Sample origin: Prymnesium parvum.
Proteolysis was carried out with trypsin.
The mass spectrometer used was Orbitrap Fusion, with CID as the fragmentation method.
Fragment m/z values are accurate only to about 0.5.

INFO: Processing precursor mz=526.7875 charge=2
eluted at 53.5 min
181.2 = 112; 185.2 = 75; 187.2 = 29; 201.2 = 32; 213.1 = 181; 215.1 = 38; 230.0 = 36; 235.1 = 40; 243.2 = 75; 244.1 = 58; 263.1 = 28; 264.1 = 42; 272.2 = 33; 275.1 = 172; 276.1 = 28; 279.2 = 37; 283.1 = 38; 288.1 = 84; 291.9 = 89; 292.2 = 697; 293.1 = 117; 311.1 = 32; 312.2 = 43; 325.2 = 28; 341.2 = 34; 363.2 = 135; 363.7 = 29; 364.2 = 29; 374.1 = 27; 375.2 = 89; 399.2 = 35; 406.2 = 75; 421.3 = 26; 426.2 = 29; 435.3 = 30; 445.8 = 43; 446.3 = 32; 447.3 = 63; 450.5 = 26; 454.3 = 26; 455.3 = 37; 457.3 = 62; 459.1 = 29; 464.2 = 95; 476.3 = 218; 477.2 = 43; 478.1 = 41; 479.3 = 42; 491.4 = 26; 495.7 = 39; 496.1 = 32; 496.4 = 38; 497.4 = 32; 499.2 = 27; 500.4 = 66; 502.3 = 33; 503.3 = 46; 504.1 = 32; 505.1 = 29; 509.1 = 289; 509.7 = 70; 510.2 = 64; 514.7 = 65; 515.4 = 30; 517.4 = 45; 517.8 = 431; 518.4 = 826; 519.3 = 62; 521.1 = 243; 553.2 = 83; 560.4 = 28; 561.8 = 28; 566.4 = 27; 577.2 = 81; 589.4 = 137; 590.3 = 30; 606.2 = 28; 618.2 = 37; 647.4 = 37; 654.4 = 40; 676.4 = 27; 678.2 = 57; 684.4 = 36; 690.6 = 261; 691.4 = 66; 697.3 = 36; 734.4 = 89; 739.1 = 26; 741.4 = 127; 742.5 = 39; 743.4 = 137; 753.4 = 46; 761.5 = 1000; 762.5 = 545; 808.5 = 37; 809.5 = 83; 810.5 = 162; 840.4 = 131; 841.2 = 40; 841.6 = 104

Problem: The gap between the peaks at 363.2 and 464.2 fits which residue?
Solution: The match is threonine (T): gap 101.0, residue mass 101.0.

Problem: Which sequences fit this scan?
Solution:
* YQATLTSIR, probability 0.99

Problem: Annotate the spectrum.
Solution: [(264.1, "a2"), (275.1, "b2-NH3"), (288.1, "y2"), (292.2, "b2"), (363.2, "b3"), (375.2, "y3"), (446.3, "b4-H2O"), (464.2, "b4"), (476.3, "y4"), (477.2, "y4 M+1"), (517.8, "p-H2O^2"), (577.2, "b5"), (589.4, "y5"), (590.3, "y5 M+1"), (690.6, "y6"), (691.4, "y6 M+1"), (743.4, "y7-H2O"), (761.5, "y7"), (762.5, "y7 M+1")]

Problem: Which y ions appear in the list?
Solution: y2, y3, y4, y5, y6 and y7.

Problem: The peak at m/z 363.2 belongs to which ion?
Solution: The peak at m/z 363.2 is assigned to b3, which represents the first 3 residues (YQA), charge 1+.

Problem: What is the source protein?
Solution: Magnesium transporter (AB1Y20_006718, A0AB34J1L0), residues 110 to 118.